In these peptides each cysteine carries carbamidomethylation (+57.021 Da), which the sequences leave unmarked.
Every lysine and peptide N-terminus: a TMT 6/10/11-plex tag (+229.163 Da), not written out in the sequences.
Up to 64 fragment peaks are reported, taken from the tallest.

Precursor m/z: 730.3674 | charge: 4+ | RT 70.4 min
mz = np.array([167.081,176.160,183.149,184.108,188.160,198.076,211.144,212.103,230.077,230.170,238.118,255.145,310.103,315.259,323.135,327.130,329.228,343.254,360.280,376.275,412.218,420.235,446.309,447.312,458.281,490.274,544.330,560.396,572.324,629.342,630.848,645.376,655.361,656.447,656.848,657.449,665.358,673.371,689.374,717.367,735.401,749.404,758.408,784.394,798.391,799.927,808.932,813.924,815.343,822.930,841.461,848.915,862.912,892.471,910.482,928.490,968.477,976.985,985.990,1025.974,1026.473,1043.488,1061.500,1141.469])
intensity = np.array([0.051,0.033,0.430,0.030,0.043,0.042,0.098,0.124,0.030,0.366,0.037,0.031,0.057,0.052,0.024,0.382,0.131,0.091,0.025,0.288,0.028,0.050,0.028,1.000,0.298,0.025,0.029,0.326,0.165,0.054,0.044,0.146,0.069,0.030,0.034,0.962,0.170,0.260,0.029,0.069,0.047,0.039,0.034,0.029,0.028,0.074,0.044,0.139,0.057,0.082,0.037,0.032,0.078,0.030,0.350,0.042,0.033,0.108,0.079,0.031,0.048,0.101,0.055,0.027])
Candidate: LDNTPAS[Phospho]PPRS[Phospho]PAEPNDIPIAK (very strong, 99%)
Chemical formula: C116[13C]8H204N30[15N]2O44P2
Monoisotopic mass: 2917.4394 Da
Mass error: +0.4 ppm
Explained intensity: 76%
Backbone bonds with an ion: 9 of 21
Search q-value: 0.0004
Protein's organism: Homo sapiens
Neutral mass: 2917.440 Da
Residues the ladder does not order: P5-A6, S7-I18
Fragment matches: 183.149 -> int(IP-CO), 184.108 -> int(PN-CO), 211.144 -> int(IP), 212.103 -> int(PN), 230.077 -> int(DN), 230.170 -> cleaved tag, 315.259 -> a1, 327.130 -> int(PND), 329.228 -> y4²⁺, 343.254 -> b1, 376.275 -> y1, 447.312 -> y2, 458.281 -> b2, 544.330 -> a3, 560.396 -> y3, 572.324 -> b3, 630.848 -> b10-H3PO4²⁺, 645.376 -> a4, 655.361 -> b4-H2O, 657.449 -> y4, 673.371 -> b4, 798.391 -> b13-H3PO4²⁺, 841.461 -> b6, 862.912 -> b14-H3PO4²⁺, 910.482 -> b7-H3PO4, 1025.974 -> b17-H3PO4²⁺, 1026.473 -> b17-H3PO4²⁺ 13C

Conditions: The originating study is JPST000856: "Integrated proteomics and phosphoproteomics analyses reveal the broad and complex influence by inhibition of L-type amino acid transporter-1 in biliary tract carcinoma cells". The biological source of the sample is Homo sapiens. Protein digestion was performed with trypsin. Instrument used: Q Exactive.